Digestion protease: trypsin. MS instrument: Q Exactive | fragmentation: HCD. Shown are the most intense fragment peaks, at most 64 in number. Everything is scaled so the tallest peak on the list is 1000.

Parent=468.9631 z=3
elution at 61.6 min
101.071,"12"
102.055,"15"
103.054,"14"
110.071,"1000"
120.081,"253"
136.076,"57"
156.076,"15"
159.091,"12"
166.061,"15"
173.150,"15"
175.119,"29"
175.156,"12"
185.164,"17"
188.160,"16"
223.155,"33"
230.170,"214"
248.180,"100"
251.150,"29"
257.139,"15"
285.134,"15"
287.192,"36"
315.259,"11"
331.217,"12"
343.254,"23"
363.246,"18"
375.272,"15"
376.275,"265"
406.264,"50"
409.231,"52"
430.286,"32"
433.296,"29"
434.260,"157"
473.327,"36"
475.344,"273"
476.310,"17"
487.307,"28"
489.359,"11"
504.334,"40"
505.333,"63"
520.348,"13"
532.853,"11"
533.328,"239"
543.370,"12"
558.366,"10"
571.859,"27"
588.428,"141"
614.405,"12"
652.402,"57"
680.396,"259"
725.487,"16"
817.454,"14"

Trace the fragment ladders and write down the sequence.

Precursor m/z 468.9631 at 3+ works out to 1403.867 Da neutral mass.

y fragments, read from the C-terminus, starting with one water and one proton (19.018):
y1 376.275: +357.257 = K(+229.16)
y2 475.344: +99.069 = V
y3 588.428: +113.084 = L/I
y4 725.487: +137.059 = H
Subtract the last y ion from the whole peptide (MH+): 679.39 = an unread stretch

b series | from N-terminus | start H+ (1.007):
b1 287.192: +286.185 = G with the terminal +229.16
b2 434.260: +147.068 = F
b3 533.328: +99.068 = V
b4 680.396: +147.068 = F
b5 817.454: +137.058 = H
The whole peptide (MH+ - H2O) lies 569.41 above the last b ion, matching an unread stretch

So the match is (+229.16)-GFVFHLVK(+229.16), and its mass works out to 1403.869 Da. Telling L from I takes more than these masses.

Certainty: 0.99
Peak annotations:
imm. H	110.071
imm. F	120.081
int(HL-CO)	223.155
cleaved tag	230.170
int(HL)	251.150
int(FH-CO)	257.139
int(FH)	285.134
b1	287.192
y4(2+)	363.246
y1	376.275
a2	406.264
b5(2+)	409.231
b2	434.260
y2	475.344
a3	505.333
b3	533.328
y3	588.428
a4	652.402
b4	680.396
y4	725.487
b5	817.454